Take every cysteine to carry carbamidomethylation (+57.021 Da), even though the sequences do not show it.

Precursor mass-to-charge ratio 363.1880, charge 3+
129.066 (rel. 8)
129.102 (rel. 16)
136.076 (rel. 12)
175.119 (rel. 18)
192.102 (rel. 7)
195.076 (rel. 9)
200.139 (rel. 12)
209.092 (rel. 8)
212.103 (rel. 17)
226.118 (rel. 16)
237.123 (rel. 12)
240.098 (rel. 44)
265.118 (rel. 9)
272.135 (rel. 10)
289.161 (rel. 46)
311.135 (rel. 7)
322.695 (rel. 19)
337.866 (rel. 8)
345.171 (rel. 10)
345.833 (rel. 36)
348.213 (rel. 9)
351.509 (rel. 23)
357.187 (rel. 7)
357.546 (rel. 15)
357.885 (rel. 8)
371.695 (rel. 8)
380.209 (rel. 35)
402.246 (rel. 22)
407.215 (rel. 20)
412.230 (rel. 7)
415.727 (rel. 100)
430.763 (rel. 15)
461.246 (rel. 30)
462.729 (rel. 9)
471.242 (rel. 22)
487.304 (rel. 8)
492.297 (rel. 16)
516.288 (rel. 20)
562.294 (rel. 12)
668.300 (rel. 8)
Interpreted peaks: {"175.119": "y1 +R", "289.161": "y2 +N", "402.246": "y3 +I", "516.288": "y4 +N", "322.695": "y5++ +K", "380.209": "y6++ +D", "415.727": "y7++ +A", "272.135": "y2-NH3", "371.695": "y6-NH3++", "407.215": "y7-NH3++", "471.242": "y8-NH3++", "240.098": "b2-H2O", "311.135": "b3-H2O", "668.300": "b6-H2O", "357.187": "p-H2O+++"}
Interpretation: EQADKNINR
Confidence: 0.99
Mods: none
Mass error: +0.4 ppm
Matched intensity: 54%
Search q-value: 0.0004
From protein: L-rhamnonate dehydratase (MGAL_10B034202, A0A8B6FRM9)
Protein's organism: Mytilus galloprovincialis
Measured neutral mass: 1086.542 Da
Residues the ladder does not order: E1-Q2

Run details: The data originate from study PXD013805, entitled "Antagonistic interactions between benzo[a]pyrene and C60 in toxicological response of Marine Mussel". The sample was sourced from Mytilus galloprovincialis. Sample details: material: digestive gland. The protein sample was treated with trypsin for digestion. The measurements were made on LTQ Orbitrap Velos.